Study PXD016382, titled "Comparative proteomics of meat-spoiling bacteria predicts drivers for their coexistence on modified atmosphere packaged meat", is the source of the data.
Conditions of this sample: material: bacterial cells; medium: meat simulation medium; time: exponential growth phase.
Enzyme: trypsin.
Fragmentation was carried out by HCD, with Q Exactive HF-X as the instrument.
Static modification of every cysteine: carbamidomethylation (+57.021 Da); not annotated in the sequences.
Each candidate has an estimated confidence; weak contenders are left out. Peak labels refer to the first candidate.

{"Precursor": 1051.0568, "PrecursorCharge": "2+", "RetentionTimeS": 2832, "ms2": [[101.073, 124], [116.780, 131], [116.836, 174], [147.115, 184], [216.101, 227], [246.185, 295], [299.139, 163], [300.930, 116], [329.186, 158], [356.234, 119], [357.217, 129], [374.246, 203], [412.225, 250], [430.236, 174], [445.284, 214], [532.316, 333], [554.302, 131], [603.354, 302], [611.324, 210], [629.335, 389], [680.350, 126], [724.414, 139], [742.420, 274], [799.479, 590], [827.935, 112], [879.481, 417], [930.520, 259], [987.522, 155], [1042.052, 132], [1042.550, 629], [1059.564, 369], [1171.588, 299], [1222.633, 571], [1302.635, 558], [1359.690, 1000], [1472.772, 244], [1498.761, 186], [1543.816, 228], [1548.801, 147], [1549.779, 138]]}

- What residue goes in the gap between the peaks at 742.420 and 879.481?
  The gap comes to 137.061. The residue that fits is histidine (H), residue mass 137.059.

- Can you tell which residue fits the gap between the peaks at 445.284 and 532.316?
  Subtraction gives 87.032, which matches the residue mass of serine (S) (87.032).

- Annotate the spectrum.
  1359.690,y12
1042.550,b10
799.479,y8
1222.633,y11
1302.635,b12
879.481,b9
629.335,b7
1059.564,y10
532.316,y5
603.354,y6
1171.588,b11
246.185,y2
742.420,b8
930.520,y9
412.225,b5-H2O
1472.772,y13
1543.816,y14
445.284,y4
611.324,b7-H2O
374.246,y3
1498.761,b14
147.115,y1
430.236,b5
299.139,b4-H2O
329.186,internal-SLQ
724.414,b8-H2O
1042.052,p-H2O(2+)
554.302,internal-PVASAQ
357.217,y3-NH3
680.350,y12(2+)
101.073,a2
356.234,y3-H2O
827.935,y15-NH3(2+)

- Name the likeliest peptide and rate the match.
  GATSLQAIHYEMPVASAQVK
Certainty: 0.99

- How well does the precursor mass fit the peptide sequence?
  +15.1 ppm, based on a calculated m/z of 1051.0410.

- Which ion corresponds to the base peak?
  Identity of m/z 1359.690: y12 - the last 12 residues (HYEMPVASAQVK), charge 1+.

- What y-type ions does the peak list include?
  y1, y2, y3, y4, y5, y6, y8, y9, y10, y11, y12, y13 and y14.

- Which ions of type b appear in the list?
  b5, b7, b8, b9, b10, b11, b12 and b14.